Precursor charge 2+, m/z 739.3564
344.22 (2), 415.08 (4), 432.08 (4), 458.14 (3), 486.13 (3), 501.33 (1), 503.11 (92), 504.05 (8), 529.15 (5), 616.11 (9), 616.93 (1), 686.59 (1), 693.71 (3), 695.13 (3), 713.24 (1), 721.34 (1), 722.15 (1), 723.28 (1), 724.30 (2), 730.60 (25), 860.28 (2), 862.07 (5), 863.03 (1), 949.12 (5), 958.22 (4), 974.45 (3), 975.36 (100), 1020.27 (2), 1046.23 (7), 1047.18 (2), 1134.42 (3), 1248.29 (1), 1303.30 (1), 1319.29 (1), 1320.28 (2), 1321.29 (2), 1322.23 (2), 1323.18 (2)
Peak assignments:
| m/z | ion |
|---|---|
| 415.08 | y3-NH3 |
| 432.08 | y3 |
| 458.14 | b2 |
| 486.13 | y4-NH3 |
| 503.11 | y4 |
| 504.05 | y4+i |
| 529.15 | b3 |
| 616.11 | b4 |
| 616.93 | b4+i |
| 695.13 | b5-H2O |
| 713.24 | b5 |
| 860.28 | b6 |
| 862.07 | y7 |
| 863.03 | y7+i |
| 949.12 | y8 |
| 958.22 | b7-NH3 |
| 975.36 | b7 |
| 1020.27 | y9 |
| 1046.23 | b8 |
| 1047.18 | b8+i |
| 1134.42 | y10 |
Leading candidate: (tmt)-NNASPFDAPC(cam)R (prob. 0.99)
Mods: a TMT 6/10/11-plex tag on the N-terminus and carbamidomethylation on C10
Chemical formula: C59[13C]4H97N18[15N]O20S
Calculated monoisotopic mass: 1476.6983 Da
Precursor mass error: -0.0 ppm
Share of listed intensity explained: 84%
Protein match: Transmembrane 9 superfamily member 1 (Tm9sf1, Q9DBU0)
Position in protein: 436-446
Organism: Mus musculus
Precursor neutral mass: 1476.698 Da
Residues whose order the peaks leave open: P9-R11

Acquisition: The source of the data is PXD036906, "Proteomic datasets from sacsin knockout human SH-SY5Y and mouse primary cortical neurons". Taxon: Mus musculus. Digestion enzyme: trypsin. Fragmentation = CID. Fragment masses are of low resolution, good to about 0.5 m/z.